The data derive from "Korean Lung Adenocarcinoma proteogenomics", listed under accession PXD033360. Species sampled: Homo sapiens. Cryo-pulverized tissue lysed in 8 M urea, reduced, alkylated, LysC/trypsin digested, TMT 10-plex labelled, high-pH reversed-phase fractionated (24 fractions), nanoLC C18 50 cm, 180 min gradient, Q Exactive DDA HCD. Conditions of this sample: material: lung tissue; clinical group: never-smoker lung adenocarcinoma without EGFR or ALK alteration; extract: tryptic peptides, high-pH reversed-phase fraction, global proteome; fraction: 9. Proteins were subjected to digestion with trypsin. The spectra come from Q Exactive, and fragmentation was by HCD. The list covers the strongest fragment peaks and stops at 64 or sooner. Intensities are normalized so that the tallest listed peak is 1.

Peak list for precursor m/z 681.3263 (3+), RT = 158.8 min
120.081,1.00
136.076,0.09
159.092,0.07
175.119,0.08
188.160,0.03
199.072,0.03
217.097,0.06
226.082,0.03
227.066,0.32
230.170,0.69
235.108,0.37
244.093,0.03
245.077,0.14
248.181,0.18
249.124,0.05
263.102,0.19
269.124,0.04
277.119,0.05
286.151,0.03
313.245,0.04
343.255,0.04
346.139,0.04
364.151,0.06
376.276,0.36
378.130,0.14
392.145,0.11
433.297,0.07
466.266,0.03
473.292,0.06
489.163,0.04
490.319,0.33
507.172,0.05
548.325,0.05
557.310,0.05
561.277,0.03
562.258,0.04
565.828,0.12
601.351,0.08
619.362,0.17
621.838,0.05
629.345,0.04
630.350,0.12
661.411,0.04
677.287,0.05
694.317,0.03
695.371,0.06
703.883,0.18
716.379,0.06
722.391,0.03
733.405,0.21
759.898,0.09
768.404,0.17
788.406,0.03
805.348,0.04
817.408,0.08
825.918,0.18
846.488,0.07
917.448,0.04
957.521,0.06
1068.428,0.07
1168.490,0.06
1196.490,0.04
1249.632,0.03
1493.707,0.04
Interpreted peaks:
m/z 376.276: y1 +K[TMT6plex]
m/z 490.319: y2 +N
m/z 619.362: y3 +E
m/z 733.405: y4 +N
m/z 846.488: y5 +L
m/z 565.828: y7++ +RQ
m/z 630.350: y8++ +E
m/z 703.883: y9++ +F
m/z 768.404: y10++ +E
m/z 825.918: y11++ +D
m/z 245.077: b2 +[Acetyl]-SD
m/z 392.145: b3 +F
m/z 507.172: b4 +D
m/z 1068.428: b8
m/z 1196.490: b9 +Q
m/z 473.292: y2-NH3
m/z 601.351: y3-H2O
m/z 716.379: y4-NH3
m/z 957.521: y6-NH3
m/z 557.310: y7-NH3++
m/z 621.838: y8-NH3++
m/z 695.371: y9-NH3++
m/z 759.898: y10-NH3++
m/z 817.408: y11-NH3++
m/z 227.066: b2-H2O
m/z 489.163: b4-H2O
m/z 364.151: a3
m/z 1168.490: a9
m/z 226.082: internal NE-H2O
m/z 235.108: internal DF-CO
m/z 244.093: internal NE
m/z 249.124: internal EF-CO
m/z 263.102: internal DF
m/z 277.119: internal EF
m/z 286.151: internal ER
m/z 378.130: internal DFD
m/z 561.277: internal FERQ
m/z 562.258: internal EFER
m/z 120.081: immonium F
m/z 230.170: tag ion
Shortlist:
1. [Acetyl]-SDFDEFERQLNENK[TMT6plex] | 99%
Mods: acetylation on the N-terminus and a TMT 6/10/11-plex tag on K14; Molecular formula: C85[13C]4H133N22[15N]O32; Mass error: -1.0 ppm; Bonds covered: 12 of 13; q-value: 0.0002; Protein: Splicing factor U2AF 65 kDa subunit (U2AF2, P26368); Protein's organism: Homo sapiens